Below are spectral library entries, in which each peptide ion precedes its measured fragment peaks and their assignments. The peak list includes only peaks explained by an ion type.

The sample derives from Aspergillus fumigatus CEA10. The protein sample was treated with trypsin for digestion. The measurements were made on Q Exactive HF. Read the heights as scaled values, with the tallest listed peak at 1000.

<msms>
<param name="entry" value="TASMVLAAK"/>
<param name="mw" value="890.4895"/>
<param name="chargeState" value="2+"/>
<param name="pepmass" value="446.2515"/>
<masses>129.102 130.086 143.081 145.097 147.113 173.092 191.084 200.139 201.124 213.159 218.150 219.079 242.113 284.196 289.187 318.148 402.273 431.232 501.341 632.377 719.413</masses>
<heights>266 145 91 1000 216 280 88 65 61 50 164 190 49 51 188 181 175 57 136 61 181</heights>
<assignment>"y1-H2O" "y1-NH3" "int AA" "a2" "y1" "b2" "int SM-CO" "y2-H2O" "y2-NH3" "int VL" "y2" "int SM" "b3-H2O" "int VLA" "y3" "int SMV" "y4" "int SMVL" "y5" "y6" "y7"</assignment>
</msms>
Chance of being right: 99%

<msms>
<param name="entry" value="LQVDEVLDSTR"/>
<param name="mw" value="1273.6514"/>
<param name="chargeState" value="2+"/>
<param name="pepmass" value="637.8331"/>
<masses>175.119 225.124 242.150 363.198 478.227 591.308 690.378 819.415 934.445 1033.511</masses>
<heights>718 330 1000 692 202 268 215 269 628 812</heights>
<assignment>"y1" "b2-NH3" "b2" "y3" "y4" "y5" "y6" "y7" "y8" "y9"</assignment>
</msms>
Chance of being right: 99%

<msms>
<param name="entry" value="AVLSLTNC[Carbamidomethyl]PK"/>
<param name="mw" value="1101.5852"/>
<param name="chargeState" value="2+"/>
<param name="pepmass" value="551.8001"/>
<masses>129.103 130.086 143.118 147.113 171.113 173.128 201.123 215.138 226.155 244.166 284.196 376.129 404.196 501.208 518.239 619.289 732.374 819.402 932.490</masses>
<heights>244 180 1000 188 577 222 173 65 68 360 61 78 222 53 121 298 238 473 273</heights>
<assignment>"y1-H2O" "y1-NH3" "a2" "y1" "b2" "int LS-CO" "int LS" "int LT" "y2-H2O" "y2" "b3" "int TNC[Carbamidomethyl]" "y3" "y4-NH3" "y4" "y5" "y6" "y7" "y8"</assignment>
</msms>
Chance of being right: 99%

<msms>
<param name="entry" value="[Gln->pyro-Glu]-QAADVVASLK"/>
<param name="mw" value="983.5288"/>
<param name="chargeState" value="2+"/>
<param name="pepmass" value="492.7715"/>
<masses>129.102 130.087 141.066 147.113 155.081 159.076 171.113 183.077 187.071 226.119 240.135 254.113 258.145 260.197 341.145 347.229 369.140 400.256 418.266 517.335 616.404 731.428</masses>
<heights>736 546 267 971 252 207 163 189 359 278 352 325 296 410 189 552 912 132 826 1000 427 275</heights>
<assignment>"y1-H2O" "y1-NH3" "int AS-H2O" "y1" "a2" "int AS" "int VA" "b2" "int AD" "a3" "int VAS-H2O" "b3" "int VAS" "y2" "a4" "y3" "b4" "y4-H2O" "y4" "y5" "y6" "y7"</assignment>
</msms>
Chance of being right: 99%